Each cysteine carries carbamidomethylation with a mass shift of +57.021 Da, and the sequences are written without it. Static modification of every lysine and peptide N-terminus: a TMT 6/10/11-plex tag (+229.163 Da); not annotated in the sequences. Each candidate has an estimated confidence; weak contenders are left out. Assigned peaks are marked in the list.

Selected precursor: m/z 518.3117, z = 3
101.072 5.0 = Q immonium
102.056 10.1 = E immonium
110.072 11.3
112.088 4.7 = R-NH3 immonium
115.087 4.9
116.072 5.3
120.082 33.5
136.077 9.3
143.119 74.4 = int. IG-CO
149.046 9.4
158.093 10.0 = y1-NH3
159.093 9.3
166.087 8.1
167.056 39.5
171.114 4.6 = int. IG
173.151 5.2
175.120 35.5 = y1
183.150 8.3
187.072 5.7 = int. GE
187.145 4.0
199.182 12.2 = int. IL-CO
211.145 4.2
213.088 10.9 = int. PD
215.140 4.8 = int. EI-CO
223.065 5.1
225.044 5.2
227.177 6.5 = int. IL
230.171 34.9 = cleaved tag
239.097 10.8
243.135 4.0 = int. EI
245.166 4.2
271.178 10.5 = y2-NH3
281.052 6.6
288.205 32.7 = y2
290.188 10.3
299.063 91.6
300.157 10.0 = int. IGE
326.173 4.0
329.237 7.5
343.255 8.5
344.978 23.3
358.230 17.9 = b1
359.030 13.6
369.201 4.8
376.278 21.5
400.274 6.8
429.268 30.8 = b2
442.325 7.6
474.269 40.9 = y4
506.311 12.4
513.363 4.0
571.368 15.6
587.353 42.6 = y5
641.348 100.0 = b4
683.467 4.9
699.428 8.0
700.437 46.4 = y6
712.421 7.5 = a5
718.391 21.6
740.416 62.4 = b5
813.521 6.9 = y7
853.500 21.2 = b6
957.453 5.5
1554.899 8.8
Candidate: QAPDVILIGEIR
Probability correct: 99%
Close rivals: nothing close
Modified residues: only the fixed ones; Chemical formula: C67[13C]4H122N17[15N]O20; Theoretical neutral mass: 1551.9187 Da; Backbone bonds with an ion: 9 of 11; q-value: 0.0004; Species: Cupriavidus necator; Observed mass: 1551.913 Da

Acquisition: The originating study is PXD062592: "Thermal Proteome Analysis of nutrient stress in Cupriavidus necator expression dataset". Source species: Cupriavidus necator H16. Sample details: strain: H16; material: cells. Digested with trypsin. Instrument of acquisition: Q Exactive. The peak lists were processed by MaxQuant, which moves fragments of known charge to their 1+ m/z.